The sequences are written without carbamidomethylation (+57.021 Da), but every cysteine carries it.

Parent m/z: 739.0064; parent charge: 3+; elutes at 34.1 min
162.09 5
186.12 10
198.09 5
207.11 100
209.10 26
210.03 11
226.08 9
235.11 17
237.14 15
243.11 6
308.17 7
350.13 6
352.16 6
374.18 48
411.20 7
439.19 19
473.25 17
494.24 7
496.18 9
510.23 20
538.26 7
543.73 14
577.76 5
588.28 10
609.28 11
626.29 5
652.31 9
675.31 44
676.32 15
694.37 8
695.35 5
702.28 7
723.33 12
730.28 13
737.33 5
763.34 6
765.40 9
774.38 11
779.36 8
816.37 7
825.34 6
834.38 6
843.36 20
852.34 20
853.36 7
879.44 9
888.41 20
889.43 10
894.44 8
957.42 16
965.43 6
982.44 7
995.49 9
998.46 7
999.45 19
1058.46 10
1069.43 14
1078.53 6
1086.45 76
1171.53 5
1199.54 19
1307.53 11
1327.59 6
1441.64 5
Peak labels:
y3: 374.18
y4: 473.25
y5: 588.28
y6: 675.31
y7: 774.38
y8: 888.41
b2: 235.11
b3: 350.13
b6: 730.28
b7: 843.36
b8: 957.42
b9: 1086.45
b9^2+: 543.73
b10: 1199.54
b11: 1327.59
b12: 1441.64
y9-H2O: 998.46
y9-NH3: 999.45
y17-NH3^2+: 982.44
b7-H2O: 825.34
b9-NH3: 1069.43
a2: 207.11
a6: 702.28
a9: 1058.46
int(HA): 209.10
int(VH): 237.14
int(QN): 243.11
int(VHA): 308.17
int(SDVH): 439.19
int(NEHL): 494.24
int(DNEH): 496.18
Top candidate: SFDNEHLNEIQNVSDVHAF
Certainty: 0.99
Modified residues: none
Mass error: -0.2 ppm
Residues whose order the peaks leave open: S1-F2, N4-H6, H17-F19

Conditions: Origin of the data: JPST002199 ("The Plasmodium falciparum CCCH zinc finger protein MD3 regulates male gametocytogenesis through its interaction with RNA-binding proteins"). Conditions of this sample: organism: Plasmodium falciparum. The enzyme used for digestion was trypsin. Ion dissociation was performed by HCD.